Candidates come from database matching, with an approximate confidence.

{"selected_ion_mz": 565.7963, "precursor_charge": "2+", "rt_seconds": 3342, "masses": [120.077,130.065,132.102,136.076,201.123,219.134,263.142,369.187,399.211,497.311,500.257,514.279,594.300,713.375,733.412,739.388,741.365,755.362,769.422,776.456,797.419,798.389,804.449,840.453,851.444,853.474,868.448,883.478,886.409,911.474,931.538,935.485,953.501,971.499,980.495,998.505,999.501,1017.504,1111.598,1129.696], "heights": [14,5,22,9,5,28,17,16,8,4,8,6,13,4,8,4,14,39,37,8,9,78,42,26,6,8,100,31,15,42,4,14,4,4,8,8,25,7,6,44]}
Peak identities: 132.102 y1; 263.142 y2; 399.211 b6^2; 500.257 b8^2; 514.279 b4; 594.300 b5-NH3; 733.412 b6-CH4SO; 755.362 int. PRM(+15.99)PWA; 769.422 a6; 797.419 b6; 804.449 b7-CH4SO; 840.453 a7; 868.448 b7; 953.501 y8-CH4SO; 971.499 a8; 999.501 b8; 1017.504 y8
Call: LPRM(+15.99)PWAMI - 0.99
Mods: oxidation on M4
Elemental formula: C52H83N13O11S2
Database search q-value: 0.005

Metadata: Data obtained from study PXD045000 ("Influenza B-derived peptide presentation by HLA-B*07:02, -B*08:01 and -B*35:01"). Material from Homo sapiens was analysed. Conditions of this sample: strain: C1R.B*07:02; material: B-lymphoblastoid cells; genotype: transfected with HLA-B*07:02; treatment: uninfected; extract: HLA class I peptides immunopurified with W6/32 antibody; fraction: pool 5. Sample preparation did not include digestion with a protease. The mass spectrometer was Q Exactive.